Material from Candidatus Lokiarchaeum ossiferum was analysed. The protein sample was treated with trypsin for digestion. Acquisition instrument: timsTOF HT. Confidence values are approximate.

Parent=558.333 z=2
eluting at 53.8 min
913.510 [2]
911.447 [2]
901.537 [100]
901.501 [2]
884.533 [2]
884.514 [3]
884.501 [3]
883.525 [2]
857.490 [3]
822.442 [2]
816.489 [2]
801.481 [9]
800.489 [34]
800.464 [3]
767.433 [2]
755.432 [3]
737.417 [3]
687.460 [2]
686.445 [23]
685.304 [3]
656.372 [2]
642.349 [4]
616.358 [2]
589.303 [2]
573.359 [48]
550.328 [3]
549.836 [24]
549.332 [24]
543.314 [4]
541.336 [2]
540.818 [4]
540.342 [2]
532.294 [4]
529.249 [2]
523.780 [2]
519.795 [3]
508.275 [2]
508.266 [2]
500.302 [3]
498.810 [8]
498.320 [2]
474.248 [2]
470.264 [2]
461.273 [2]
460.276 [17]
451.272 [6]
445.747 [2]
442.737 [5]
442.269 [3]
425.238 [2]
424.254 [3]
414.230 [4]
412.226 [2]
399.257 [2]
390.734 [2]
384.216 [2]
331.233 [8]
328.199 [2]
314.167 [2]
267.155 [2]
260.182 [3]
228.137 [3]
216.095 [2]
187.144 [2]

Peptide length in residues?
A total of 10 residues.

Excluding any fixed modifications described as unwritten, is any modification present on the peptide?
No.

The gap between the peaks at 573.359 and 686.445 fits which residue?
The spacing of 113.086 matches leucine or isoleucine (L/I), whose residue mass is 113.084.

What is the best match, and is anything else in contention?
1. TLTNIIEALK	99%

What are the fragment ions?
m/z 331.23: y3
m/z 460.28: y4
m/z 573.36: y5
m/z 686.45: y6
m/z 800.49: y7
m/z 901.54: y8
m/z 451.27: y8++
m/z 543.31: b5
m/z 442.27: y4-H2O
m/z 883.53: y8-H2O
m/z 884.51: y8-NH3
m/z 498.81: y9-H2O++
m/z 767.43: b7-H2O
m/z 187.14: a2
m/z 549.33: precursor-H2O++
m/z 470.26: internal NIIE
m/z 549.84: precursor-H2O++ M+1
m/z 884.53: y8-H2O M+1

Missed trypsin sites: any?
It has none.

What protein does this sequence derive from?
UBC core domain-containing protein (NEF87_003384, A0ABY6HXC4), residues 122 to 131.

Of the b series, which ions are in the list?
b5.

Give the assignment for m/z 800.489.
Identity of m/z 800.489: y7 - the last 7 residues (NIIEALK), charge 1+.